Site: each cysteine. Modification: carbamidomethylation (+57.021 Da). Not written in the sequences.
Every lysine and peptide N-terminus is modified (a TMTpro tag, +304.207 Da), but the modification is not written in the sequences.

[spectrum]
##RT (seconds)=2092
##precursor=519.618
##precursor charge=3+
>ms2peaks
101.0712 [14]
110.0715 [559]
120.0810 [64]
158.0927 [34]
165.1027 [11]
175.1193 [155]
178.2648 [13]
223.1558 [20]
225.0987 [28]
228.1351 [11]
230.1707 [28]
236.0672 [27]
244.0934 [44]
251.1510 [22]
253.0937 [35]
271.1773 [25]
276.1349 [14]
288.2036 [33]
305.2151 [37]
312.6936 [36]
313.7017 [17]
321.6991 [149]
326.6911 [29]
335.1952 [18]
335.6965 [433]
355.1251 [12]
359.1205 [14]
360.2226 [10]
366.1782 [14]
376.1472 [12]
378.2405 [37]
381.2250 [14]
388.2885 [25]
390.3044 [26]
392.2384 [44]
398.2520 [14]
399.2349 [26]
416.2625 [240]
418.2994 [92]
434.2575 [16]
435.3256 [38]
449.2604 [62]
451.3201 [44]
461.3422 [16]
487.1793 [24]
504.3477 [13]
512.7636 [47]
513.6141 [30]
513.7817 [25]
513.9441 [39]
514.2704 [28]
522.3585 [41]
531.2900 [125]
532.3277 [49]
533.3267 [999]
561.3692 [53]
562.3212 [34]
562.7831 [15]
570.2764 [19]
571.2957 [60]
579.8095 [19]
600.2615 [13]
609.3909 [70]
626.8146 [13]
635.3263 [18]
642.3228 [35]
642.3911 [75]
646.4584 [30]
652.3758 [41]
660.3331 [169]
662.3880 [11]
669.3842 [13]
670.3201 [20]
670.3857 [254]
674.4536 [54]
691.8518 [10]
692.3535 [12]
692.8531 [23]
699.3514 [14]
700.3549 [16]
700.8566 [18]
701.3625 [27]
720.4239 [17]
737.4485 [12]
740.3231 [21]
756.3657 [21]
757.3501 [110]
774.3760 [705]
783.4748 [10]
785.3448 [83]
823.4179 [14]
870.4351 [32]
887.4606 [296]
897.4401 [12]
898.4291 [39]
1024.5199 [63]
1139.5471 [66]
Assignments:
175.1193  y(1)
288.2036  y(2)
416.2625  y(3)
531.2900  y(4)
660.3331  y(5)
774.3760  y(6)
887.4606  y(7)
1024.5199  y(8)
512.7636  y(8)++
1139.5471  y(9)
570.2764  y(9)++
418.2994  b(1)
533.3267  b(2)
670.3857  b(3)
335.6965  b(3)++
783.4748  b(4)
392.2384  b(4)++
449.2604  b(5)++
513.7817  b(6)++
571.2957  b(7)++
635.3263  b(8)++
158.0927  y(1)-NH3
271.1773  y(2)-NH3
398.2520  y(3)-H2O
399.2349  y(3)-NH3
642.3228  y(5)-H2O
756.3657  y(6)-H2O
757.3501  y(6)-NH3
870.4351  y(7)-NH3
652.3758  b(3)-H2O
326.6911  b(3)-H2O++
562.7831  b(7)-NH3++
626.8146  b(8)-NH3++
390.3044  a(1)
642.3911  a(3)
513.6141  precursor-H2O+++
513.9441  precursor-NH3+++
223.1558  internal-HL-CO
225.0987  internal-DH-CO
228.1351  internal-LN
244.0934  internal-NE
251.1510  internal-HL
253.0937  internal-DH
359.1205  internal-NED
366.1782  internal-DHL
487.1793  internal-NEDQ
101.0712  imm. Q
110.0715  imm. H
305.2151  cleaved tag
Possible sequences: {"IDHLNEDQLR": "99%"}
Molecular formula: C60[13C]7H110N18[15N]2O22 | Bonds covered: 9 of 9 | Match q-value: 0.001 | Source protein: Troponin T, cardiac muscle (Tnnt2, P50752) | Protein positions: 234-243 | Observed mass: 1555.832 Da

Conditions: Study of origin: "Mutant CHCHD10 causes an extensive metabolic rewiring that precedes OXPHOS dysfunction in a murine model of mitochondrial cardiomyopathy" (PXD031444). Taxon: Mus musculus. Recorded for this sample: material: heart. Protease used: trypsin. Which instrument and fragmentation? Orbitrap Fusion Lumos and HCD.